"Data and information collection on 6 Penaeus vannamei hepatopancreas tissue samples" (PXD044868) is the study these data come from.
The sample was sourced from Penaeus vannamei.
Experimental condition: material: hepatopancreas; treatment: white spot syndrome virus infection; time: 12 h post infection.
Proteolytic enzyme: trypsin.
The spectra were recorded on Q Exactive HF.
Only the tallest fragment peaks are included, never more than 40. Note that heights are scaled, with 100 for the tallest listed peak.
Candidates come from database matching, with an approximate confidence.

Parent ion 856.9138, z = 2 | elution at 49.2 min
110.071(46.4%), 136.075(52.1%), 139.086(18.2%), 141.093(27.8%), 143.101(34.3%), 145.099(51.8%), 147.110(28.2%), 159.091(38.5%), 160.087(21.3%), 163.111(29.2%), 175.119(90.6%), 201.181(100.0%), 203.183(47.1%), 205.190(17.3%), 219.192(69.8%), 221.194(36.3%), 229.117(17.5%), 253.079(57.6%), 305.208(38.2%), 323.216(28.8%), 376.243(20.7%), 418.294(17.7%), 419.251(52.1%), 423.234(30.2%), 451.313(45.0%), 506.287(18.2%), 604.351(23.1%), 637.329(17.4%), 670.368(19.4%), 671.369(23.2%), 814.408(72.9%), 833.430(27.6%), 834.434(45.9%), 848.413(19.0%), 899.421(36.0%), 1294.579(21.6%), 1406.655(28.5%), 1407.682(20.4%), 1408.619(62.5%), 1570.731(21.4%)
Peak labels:
m/z 175.12: y(1)
m/z 423.23: y(3)
m/z 814.41: y(6)
m/z 1294.58: y(10)
m/z 419.25: b(1)
m/z 506.29: b(2)
m/z 637.33: b(3)
m/z 899.42: b(5)
m/z 136.08: Imm-Y
Peptide candidates:
#1 (itraq8)-NSMFDYVEFTR (99%)
Modified residues: an iTRAQ 8-plex tag on the N-terminus
Formula: C70[13C]7H113N18[15N]O23S
Monoisotopic mass: 1711.8183 Da
Mass error: -3.0 ppm
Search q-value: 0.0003
Source protein: Putative myosin regulatory light chain 2 smooth muscle (C7M84_016912, A0A423SLL0)
Position in protein: 150-160